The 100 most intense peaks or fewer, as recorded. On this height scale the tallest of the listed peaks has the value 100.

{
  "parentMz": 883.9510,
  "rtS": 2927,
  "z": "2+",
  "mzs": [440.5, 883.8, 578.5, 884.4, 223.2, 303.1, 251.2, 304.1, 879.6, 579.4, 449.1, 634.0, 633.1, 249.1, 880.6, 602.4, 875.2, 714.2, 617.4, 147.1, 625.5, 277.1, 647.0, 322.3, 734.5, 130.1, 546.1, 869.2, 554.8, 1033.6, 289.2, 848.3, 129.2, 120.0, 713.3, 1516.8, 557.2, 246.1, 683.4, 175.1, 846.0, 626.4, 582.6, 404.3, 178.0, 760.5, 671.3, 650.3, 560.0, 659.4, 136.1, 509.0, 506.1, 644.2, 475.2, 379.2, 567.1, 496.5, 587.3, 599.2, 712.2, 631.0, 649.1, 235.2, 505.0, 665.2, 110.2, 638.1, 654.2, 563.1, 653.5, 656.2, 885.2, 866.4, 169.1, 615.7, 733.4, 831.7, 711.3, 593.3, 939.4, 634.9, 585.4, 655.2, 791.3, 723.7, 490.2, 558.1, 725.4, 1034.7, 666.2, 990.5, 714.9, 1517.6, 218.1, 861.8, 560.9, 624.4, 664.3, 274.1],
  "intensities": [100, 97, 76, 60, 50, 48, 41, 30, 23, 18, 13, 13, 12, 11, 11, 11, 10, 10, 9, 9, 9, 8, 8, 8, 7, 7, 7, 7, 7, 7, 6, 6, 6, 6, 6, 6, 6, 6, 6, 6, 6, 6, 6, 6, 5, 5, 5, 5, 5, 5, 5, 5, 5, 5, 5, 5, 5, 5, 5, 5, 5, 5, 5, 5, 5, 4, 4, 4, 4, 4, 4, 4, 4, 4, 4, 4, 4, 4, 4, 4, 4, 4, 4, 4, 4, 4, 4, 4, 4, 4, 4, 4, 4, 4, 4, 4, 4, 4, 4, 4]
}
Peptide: HIAGPEETTATLAADAAK
Reliability: very high, 99%
Modifications: none | Formula: C75H123N21O28 | Error: +1.6 ppm | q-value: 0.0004 | Protein match: Beta-ketoacyl-[acyl-carrier-protein] synthase III (fabH, A0ABU5LRG8) | Observed mass: 1765.887 Da
Labelled peaks: y1-H2O+ = 129.2 | y1-NH3+ = 130.1 | y1+ = 147.1 | y2+ = 218.1 | a2+ = 223.2 | b2+ = 251.2 | y3+ = 289.2 | b3+ = 322.3 | b4+ = 379.2 | y4+ = 404.3 | y5+ = 475.2 | b6-H2O+ = 587.3 | b12-H2O++ = 602.4 | y7+ = 659.4 | b7+ = 734.5 | y8+ = 760.5 | p-H2O++ = 875.2 | y11+ = 1033.6 | y11+ iso1 = 1034.7 | y16+ = 1516.8 | y16+ iso1 = 1517.6

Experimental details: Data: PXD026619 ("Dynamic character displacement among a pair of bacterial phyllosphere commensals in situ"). The study's record names Rhizobium sp. Leaf68 and Sphingomonas sp. Leaf257. Digested with trypsin. MS/MS on Orbitrap Fusion, fragmentation by HCD. Fragments were measured at unit resolution, so match them within 0.5 m/z.